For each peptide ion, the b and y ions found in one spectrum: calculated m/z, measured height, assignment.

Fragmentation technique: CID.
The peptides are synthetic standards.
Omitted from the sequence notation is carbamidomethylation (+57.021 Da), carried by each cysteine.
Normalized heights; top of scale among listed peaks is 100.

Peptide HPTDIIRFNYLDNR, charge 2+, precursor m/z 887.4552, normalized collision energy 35
289.162:43 (y2),
336.167:1 (b3),
404.189:2 (y3),
417.235:1 (b7(2+)),
451.194:3 (b4),
471.227:1 (y7(2+)),
517.273:1 (y4),
549.278:1 (y8(2+)),
564.278:1 (b5),
662.362:26 (y10(2+)),
677.362:2 (b6),
680.336:3 (y5),
685.864:1 (b11(2+)),
719.875:13 (y11(2+)),
743.378:1 (b12(2+)),
770.399:22 (y12(2+)),
794.379:3 (y6),
800.399:4 (b13(2+)),
818.926:18 (y13(2+)),
833.463:8 (b7),
941.448:9 (y7),
980.531:1 (b8),
1094.574:2 (b9),
1097.549:1 (y8),
1210.633:1 (y9),
1257.637:1 (b10),
1323.717:10 (y10),
1370.722:4 (b11),
1438.744:2 (y11),
1485.749:100 (b12),
1539.791:1 (y12),
1599.791:4 (b13),
1636.844:1 (y13)

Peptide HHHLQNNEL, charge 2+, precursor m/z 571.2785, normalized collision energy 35
261.145:1 (y2),
275.125:12 (b2),
327.167:1 (b5(2+)),
375.187:2 (y3),
384.188:1 (b6(2+)),
412.184:3 (b3),
434.220:1 (y7(2+)),
441.210:10 (b7(2+)),
489.230:5 (y4),
502.749:4 (y8(2+)),
505.731:100 (b8(2+)),
525.268:10 (b4),
617.289:5 (y5),
653.327:12 (b5),
730.373:4 (y6),
767.370:5 (b6),
867.432:9 (y7),
881.413:3 (b7),
1004.491:2 (y8),
1010.455:1 (b8)

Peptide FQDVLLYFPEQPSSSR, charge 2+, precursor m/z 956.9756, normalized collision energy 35
276.134:1 (b2),
349.183:1 (y3),
391.161:3 (b3),
436.215:1 (y4),
444.215:1 (y8(2+)),
490.230:3 (b4),
533.268:28 (y5),
599.280:2 (y10(2+)),
603.314:7 (b5),
655.822:1 (y11(2+)),
661.326:6 (y6),
716.398:17 (b6),
790.369:2 (y7),
879.461:37 (b7),
883.441:1 (y15(2+)),
887.422:100 (y8),
1026.530:44 (b8),
1034.490:90 (y9),
1123.582:1 (b9),
1197.553:48 (y10),
1252.625:2 (b10),
1310.638:22 (y11),
1380.683:20 (b11),
1423.722:12 (y12),
1477.736:1 (b12),
1522.790:1 (y13),
1564.768:1 (b13),
1637.817:2 (y14),
1651.800:1 (b14),
1738.832:1 (b15)

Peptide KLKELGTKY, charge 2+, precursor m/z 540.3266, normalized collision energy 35
182.081:3 (y1),
242.186:8 (b2),
250.166:1 (b4(2+)),
291.168:1 (y5(2+)),
310.176:11 (y2),
335.218:1 (b6(2+)),
370.281:7 (b3),
385.742:1 (b7(2+)),
411.224:4 (y3),
419.737:6 (y7(2+)),
449.790:100 (b8(2+)),
468.245:12 (y4),
476.279:7 (y8(2+)),
499.324:6 (b4),
581.329:14 (y5),
612.408:9 (b5),
669.429:6 (b6),
710.372:13 (y6),
770.477:44 (b7),
838.467:31 (y7),
898.572:6 (b8),
951.551:27 (y8)

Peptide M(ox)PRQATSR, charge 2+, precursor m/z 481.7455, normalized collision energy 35
175.119:25 (y1),
245.095:33 (b2),
262.151:67 (y2),
265.131:1 (b4(2+)),
300.650:2 (b5(2+)),
351.174:23 (b6(2+)),
363.199:2 (y3),
401.197:5 (b3),
408.228:5 (y7(2+)),
434.236:2 (y4),
529.255:3 (b4),
562.294:2 (y5),
600.292:2 (b5),
701.340:100 (b6),
718.395:2 (y6),
788.372:5 (b7),
815.448:12 (y7)

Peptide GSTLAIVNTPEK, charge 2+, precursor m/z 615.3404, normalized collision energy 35
246.108:2 (b3),
276.155:4 (y2),
359.193:10 (b4),
373.208:60 (y3),
400.729:2 (y7(2+)),
430.230:29 (b5),
436.248:1 (y8(2+)),
474.256:48 (y4),
492.790:3 (y9(2+)),
543.314:64 (b6),
586.830:4 (y11(2+)),
588.299:65 (y5),
642.382:32 (b7),
687.367:100 (y6),
756.425:32 (b8),
800.451:82 (y7),
857.473:44 (b9),
871.488:62 (y8),
954.525:1 (b10),
984.572:5 (y9),
1083.568:6 (b11),
1085.620:1 (y10)

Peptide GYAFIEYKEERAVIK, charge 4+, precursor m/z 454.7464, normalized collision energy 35
130.602:1 (y2(2+)),
147.113:2 (y1),
180.136:1 (y3(2+)),
196.139:1 (y5(3+)),
221.092:100 (b2),
239.154:1 (y6(3+)),
260.197:1 (y2),
282.168:1 (y7(3+)),
292.129:25 (b3),
324.866:1 (y8(3+)),
358.227:38 (y6(2+)),
359.265:2 (y3),
379.221:36 (y9(3+)),
422.748:8 (y7(2+)),
430.302:4 (y4),
439.198:10 (b4),
459.929:7 (y11(3+)),
462.894:1 (b11(3+)),
486.574:3 (b12(3+)),
486.745:3 (b8(2+)),
486.795:3 (y8(2+)),
519.596:2 (b13(3+)),
551.266:14 (b9(2+)),
552.282:10 (b5),
557.291:3 (b14(3+)),
568.327:18 (y9(2+)),
586.404:1 (y5),
615.787:1 (b10(2+)),
632.848:12 (y10(2+)),
681.324:5 (b6),
689.390:22 (y11(2+)),
693.838:1 (b11(2+)),
715.446:1 (y6),
729.357:1 (b12(2+)),
778.891:2 (b13(2+)),
798.443:1 (y13(2+)),
835.433:1 (b14(2+)),
844.388:1 (b7),
844.489:1 (y7),
972.483:1 (b8),
972.584:1 (y8)

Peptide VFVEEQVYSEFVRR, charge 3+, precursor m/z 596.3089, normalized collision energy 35
175.119:1 (y1),
247.144:9 (b2),
289.182:1 (y4(2+)),
346.213:2 (b3),
397.219:1 (y6(2+)),
430.288:1 (y3),
475.255:1 (b4),
478.751:1 (y7(2+)),
528.285:1 (y8(2+)),
577.357:1 (y4),
656.836:6 (y10(2+)),
706.399:1 (y5),
721.357:15 (y11(2+)),
732.356:1 (b6),
770.891:100 (y12(2+)),
793.432:1 (y6),
806.904:1 (b13(2+)),
831.425:1 (b7),
844.426:7 (y13(2+)),
994.488:1 (b8),
1055.563:1 (y8),
1210.563:1 (b10)

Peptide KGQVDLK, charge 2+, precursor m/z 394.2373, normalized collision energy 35
147.113:16 (y1),
186.124:1 (b2),
237.650:1 (y4(2+)),
260.197:4 (y2),
264.642:1 (b5(2+)),
301.679:2 (y5(2+)),
314.182:1 (b3),
321.184:100 (b6(2+)),
330.190:6 (y6(2+)),
375.224:3 (y3),
413.251:1 (b4),
474.292:2 (y4),
528.278:3 (b5),
602.351:3 (y5),
641.362:50 (b6),
659.372:22 (y6)

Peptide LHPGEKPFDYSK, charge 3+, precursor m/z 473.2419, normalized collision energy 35
147.113:1 (y1),
174.605:1 (b3(2+)),
199.108:1 (y3(2+)),
234.145:7 (y2),
251.150:25 (b2),
256.621:1 (y4(2+)),
267.637:1 (b5(2+)),
330.155:1 (y5(2+)),
331.685:1 (b6(2+)),
348.203:1 (b3),
378.682:2 (y6(2+)),
397.208:2 (y3),
405.224:1 (b4),
442.729:1 (y7(2+)),
453.745:1 (b8(2+)),
507.251:1 (y8(2+)),
511.259:1 (b9(2+)),
512.235:1 (y4),
534.267:1 (b5),
535.761:1 (y9(2+)),
584.288:100 (y10(2+)),
636.306:1 (b11(2+)),
652.817:1 (y11(2+)),
659.304:1 (y5),
662.362:1 (b6),
756.356:1 (y6),
759.415:1 (b7),
884.451:1 (y7),
1013.494:1 (y8),
1021.510:1 (b9),
1070.515:1 (y9),
1167.568:1 (y10)